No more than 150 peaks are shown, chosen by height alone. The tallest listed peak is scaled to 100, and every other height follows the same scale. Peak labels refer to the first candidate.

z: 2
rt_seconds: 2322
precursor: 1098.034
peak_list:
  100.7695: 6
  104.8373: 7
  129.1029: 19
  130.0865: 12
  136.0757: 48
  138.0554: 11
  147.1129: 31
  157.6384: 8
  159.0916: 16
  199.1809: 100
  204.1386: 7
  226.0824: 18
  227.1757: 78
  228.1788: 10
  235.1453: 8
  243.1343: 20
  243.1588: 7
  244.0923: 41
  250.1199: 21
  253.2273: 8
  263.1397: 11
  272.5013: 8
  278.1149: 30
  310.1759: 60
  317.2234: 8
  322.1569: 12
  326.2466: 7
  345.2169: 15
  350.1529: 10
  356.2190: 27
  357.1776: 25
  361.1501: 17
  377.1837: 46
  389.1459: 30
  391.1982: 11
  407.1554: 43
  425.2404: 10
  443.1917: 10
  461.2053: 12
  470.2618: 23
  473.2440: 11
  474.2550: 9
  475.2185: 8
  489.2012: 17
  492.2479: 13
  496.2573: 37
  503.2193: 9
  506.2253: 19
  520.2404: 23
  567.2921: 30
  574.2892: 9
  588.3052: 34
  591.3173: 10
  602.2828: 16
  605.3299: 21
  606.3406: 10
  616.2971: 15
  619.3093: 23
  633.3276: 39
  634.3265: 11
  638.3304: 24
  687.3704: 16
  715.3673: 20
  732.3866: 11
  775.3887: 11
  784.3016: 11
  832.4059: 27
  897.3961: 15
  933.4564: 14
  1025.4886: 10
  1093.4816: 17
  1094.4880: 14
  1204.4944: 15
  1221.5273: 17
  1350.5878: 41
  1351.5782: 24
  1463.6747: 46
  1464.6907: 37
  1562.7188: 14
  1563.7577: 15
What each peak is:
147.1129 y1+ +K
310.1759 y2+ +Y
496.2573 y3+ +W
567.2921 y4+ +A
638.3304 y5+ +A
775.3887 y6+ +H
832.4059 y7+ +G
933.4564 y8+ +T
1093.4816 y9+ +C(cam)
1350.5878 y11+ +EQ
1463.6747 y12+ +I
227.1757 b2+ +LL
356.2190 b3+ +E
470.2618 b4+ +N
633.3276 b5+ +Y
732.3866 b6+ +V
129.1029 y1-H2O+
130.0865 y1-NH3+
616.2971 b5-NH3+
715.3673 b6-NH3+
199.1809 a2+
605.3299 a5+
226.0824 int(EN-H2O)
235.1453 int(YV-CO)
243.1343 int(LE)
244.0923 int(EN)
250.1199 int(NY-CO)
263.1397 int(YV)
278.1149 int(NY)
322.1569 int(WY-CO)
350.1529 int(WY)
357.1776 int(LEN)
377.1837 int(NYV)
389.1459 int(ENY-H2O)
407.1554 int(ENY)
506.2253 int(ENYV)
520.2404 int(LENY)
136.0757 imm(Y)
159.0916 imm(W)
228.1788 b2+ isotope
634.3265 b5+ isotope
1094.4880 y9+ isotope
1464.6907 y12+ isotope
Assignment: LLENYVIEQC(cam)TGHAAWYK
Match probability: 0.99
Mods: carbamidomethylation on C10 | Calculated monoisotopic mass: 2194.0517 Da | Share of listed intensity explained: 72% | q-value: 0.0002 | Organism: Salmo salar | Order taken from the database: E8-Q9

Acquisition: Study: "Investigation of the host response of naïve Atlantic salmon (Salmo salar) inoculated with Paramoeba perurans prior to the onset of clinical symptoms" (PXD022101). Sample organism: Salmo salar. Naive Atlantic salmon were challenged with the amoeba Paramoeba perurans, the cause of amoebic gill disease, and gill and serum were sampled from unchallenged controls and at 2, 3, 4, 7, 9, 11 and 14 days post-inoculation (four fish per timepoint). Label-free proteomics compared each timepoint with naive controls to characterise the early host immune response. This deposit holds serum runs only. Conditions of this sample: material: blood serum. Digestion was done with trypsin. Instrument = Q Exactive; fragmentation = HCD.